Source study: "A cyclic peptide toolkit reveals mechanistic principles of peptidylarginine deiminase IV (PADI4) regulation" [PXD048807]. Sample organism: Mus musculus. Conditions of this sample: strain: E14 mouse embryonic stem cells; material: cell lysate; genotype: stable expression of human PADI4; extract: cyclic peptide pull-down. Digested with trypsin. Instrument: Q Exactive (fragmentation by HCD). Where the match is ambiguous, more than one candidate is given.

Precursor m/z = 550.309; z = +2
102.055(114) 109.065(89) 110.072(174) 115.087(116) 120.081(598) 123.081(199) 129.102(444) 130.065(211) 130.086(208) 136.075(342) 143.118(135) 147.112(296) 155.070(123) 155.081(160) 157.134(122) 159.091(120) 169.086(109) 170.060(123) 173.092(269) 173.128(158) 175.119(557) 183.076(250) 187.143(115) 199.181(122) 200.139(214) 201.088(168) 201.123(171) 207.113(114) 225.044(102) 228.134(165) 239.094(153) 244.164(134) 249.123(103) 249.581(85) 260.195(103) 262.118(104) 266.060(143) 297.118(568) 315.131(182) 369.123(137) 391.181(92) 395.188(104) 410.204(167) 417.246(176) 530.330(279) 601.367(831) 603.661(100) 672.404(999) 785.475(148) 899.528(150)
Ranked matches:
* EANLAAIIER, confident
Modifications: none; Molecular formula: C47H82N14O16; Organism: Mus musculus; Residues the ladder does not order: E1-A2, I8-E9
Fragment matches: a1 at 102.06; a2 at 173.09; y1 at 175.12; b2-H2O at 183.08; internal NL-CO at 200.14; b2 at 201.09; internal NL at 228.13; b3-H2O at 297.12; b3 at 315.13; b4-H2O at 410.20; y3 at 417.25; y4 at 530.33; y5 at 601.37; y6 at 672.40; y8 at 899.53